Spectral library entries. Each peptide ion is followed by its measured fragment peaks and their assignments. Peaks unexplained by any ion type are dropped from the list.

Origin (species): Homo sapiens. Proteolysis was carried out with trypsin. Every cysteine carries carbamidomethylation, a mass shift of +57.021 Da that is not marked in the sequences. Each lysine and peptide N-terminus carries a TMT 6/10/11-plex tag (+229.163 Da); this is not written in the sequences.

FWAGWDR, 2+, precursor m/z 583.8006
112.087	12	Imm-R-NH3
120.081	5	Imm-F
157.108	2	y1-H2O
158.093	17	y1-NH3
159.092	66	Imm-W
175.119	100	y1
216.113	3	int. GW-CO
230.170	71	tag ion
244.108	8	int. GW
258.124	5	y4-H2O^2
273.119	16	y2-NH3
290.145	6	y2
302.114	4	int. WD
315.145	7	int. WAG
349.243	23	a1
359.135	4	int. GWD
377.238	37	b1
430.174	4	int. AGWD
459.199	5	y3-NH3
476.225	1	y3
501.228	1	int. WAGW
516.222	6	y4-NH3
533.247	11	y4
535.322	9	a2
563.318	23	b2
587.263	6	y5-NH3
604.283	10	y5
606.359	5	a3
634.354	23	b3
691.377	37	b4
773.335	5	y6-NH3
790.364	22	y6
849.461	11	a5
877.457	2	b5
992.479	11	b6
Estimated confidence: near certain